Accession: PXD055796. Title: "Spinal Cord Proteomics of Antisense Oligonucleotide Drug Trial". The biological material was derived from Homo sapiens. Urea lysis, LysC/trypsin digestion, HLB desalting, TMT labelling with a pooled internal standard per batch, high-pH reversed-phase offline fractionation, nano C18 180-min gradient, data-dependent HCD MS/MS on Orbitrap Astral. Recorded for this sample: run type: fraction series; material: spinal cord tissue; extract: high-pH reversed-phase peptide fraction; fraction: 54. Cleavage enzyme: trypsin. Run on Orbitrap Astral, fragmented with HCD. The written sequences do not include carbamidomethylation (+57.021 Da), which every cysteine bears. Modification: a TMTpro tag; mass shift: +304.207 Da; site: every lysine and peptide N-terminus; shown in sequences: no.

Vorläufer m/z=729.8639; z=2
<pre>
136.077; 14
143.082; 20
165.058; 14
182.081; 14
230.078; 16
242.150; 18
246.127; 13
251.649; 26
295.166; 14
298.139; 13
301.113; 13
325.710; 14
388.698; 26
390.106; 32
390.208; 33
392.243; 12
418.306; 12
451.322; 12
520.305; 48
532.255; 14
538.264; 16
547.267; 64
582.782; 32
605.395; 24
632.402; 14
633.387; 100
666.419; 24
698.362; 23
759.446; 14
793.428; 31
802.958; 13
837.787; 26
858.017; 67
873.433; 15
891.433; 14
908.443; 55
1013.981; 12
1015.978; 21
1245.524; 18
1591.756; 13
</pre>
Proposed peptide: SQICDNAALY
ID confidence: secure, 99%
Formula: C56[13C]7H100N14[15N]2O21S | Calculated mass: 1457.7145 Da | Explained intensity: 38% | From protein: Exportin-2 (CSE1L, P55060) | Residues: 269-278 | Protein's organism: Homo sapiens | Measured neutral mass: 1457.713 Da
Fragment assignments:
<pre>
136.077; 14 "Y immonium"
143.082; 20 "n/a"
165.058; 14 "n/a"
182.081; 14 "y1"
230.078; 16 "n/a"
242.150; 18 "n/a"
246.127; 13 "n/a"
251.649; 26 "n/a"
295.166; 14 "y2"
298.139; 13 "n/a"
301.113; 13 "internal-DNA"
325.710; 14 "n/a"
388.698; 26 "n/a"
390.106; 32 "internal-CDN"
390.208; 33 "n/a"
392.243; 12 "b1"
418.306; 12 "n/a"
451.322; 12 "n/a"
520.305; 48 "b2"
532.255; 14 "n/a"
538.264; 16 "n/a"
547.267; 64 "n/a"
582.782; 32 "n/a"
605.395; 24 "a3"
632.402; 14 "n/a"
633.387; 100 "b3"
666.419; 24 "n/a"
698.362; 23 "n/a"
759.446; 14 "n/a"
793.428; 31 "b4"
802.958; 13 "n/a"
837.787; 26 "n/a"
858.017; 67 "n/a"
873.433; 15 "n/a"
891.433; 14 "b5-NH3"
908.443; 55 "b5"
1013.981; 12 "n/a"
1015.978; 21 "n/a"
1245.524; 18 "n/a"
1591.756; 13 "n/a"
</pre>